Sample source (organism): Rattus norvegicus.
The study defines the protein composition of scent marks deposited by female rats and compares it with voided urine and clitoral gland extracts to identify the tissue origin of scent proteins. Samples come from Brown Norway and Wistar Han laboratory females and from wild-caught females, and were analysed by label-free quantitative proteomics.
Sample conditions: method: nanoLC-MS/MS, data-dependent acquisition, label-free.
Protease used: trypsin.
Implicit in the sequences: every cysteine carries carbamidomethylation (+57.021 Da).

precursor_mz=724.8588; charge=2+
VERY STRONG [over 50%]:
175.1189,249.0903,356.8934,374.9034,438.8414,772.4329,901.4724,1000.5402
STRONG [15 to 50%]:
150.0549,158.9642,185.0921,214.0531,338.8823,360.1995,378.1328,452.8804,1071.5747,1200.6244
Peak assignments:
- 175.1189: y1+ +R
- 360.1995: y3+ +QG
- 772.4329: y7+
- 901.4724: y8+ +Q(+0.98)
- 1000.5402: y9+ +V
- 1071.5747: y10+ +A
- 1200.6244: y11+ +E
- 249.0903: b2+ +TM(+15.99)
- 378.1328: b3+ +E
- 185.0921: b2-CH4SO+
Peptide candidates: {"TM(+15.99)EAVQ(+0.98)GLLEQGR": "99%"}
Modified residues: oxidation on M2 and deamidation on Q6; Monoisotopic mass: 1447.6977 Da; Error: +3.7 ppm; Bonds covered: 7 of 12; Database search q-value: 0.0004; Protein's organism: Rattus norvegicus; Residues the ladder does not order: T1-M2, G7-E10, Q11-G12